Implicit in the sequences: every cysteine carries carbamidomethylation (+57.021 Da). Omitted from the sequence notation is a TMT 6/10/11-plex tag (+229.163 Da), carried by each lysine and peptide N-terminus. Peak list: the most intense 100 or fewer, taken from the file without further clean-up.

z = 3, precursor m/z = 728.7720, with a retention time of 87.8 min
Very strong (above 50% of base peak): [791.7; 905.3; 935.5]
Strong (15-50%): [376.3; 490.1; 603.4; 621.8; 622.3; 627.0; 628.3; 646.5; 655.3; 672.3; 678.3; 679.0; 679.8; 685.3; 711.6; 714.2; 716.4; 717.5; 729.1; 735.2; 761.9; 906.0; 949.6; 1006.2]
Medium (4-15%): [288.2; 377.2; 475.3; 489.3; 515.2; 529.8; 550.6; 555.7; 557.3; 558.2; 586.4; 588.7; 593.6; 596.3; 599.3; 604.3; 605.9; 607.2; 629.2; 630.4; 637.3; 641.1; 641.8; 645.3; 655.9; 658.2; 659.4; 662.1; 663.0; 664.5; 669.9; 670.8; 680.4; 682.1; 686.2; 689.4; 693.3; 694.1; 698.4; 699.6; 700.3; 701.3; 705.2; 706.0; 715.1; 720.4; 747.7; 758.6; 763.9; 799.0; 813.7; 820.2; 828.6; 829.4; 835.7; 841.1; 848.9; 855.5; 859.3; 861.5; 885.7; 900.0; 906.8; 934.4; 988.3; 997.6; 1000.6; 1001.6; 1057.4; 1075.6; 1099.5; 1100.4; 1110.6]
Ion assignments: 376.3 (y1), 377.2 (y1 isotope), 489.3 (y2), 515.2 (b3), 557.3 (b8++), 603.4 (y3), 604.3 (y3 isotope), 621.8 (b9++), 678.3 (b10++), 716.4 (y4), 735.2 (b11++), 791.7 (b12++), 835.7 (y12++), 905.3 (b14++), 1000.6 (b7)
Match: EGVQEDILEILLNLK (good)
Modified residues: only the fixed ones; Elemental formula: C93[13C]8H172N20[15N]2O30; Error: +5.6 ppm; Share of listed intensity explained: 26%; Cleavages seen: 9 of 14; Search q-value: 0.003; Species: Escherichia coli; Precursor neutral mass: 2183.294 Da; Order not fixed by the main ion series: E1-V3, Q4-I7

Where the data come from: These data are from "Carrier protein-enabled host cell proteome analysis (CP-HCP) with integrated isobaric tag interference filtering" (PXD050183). organism=Escherichia coli. The sample: strain: DH5-alpha; material: cell lysate digest; medium: LB broth. Digestion enzyme: trypsin. MS instrument: Orbitrap Fusion | fragmentation: CID. Expect fragment mass errors of up to 0.5 m/z.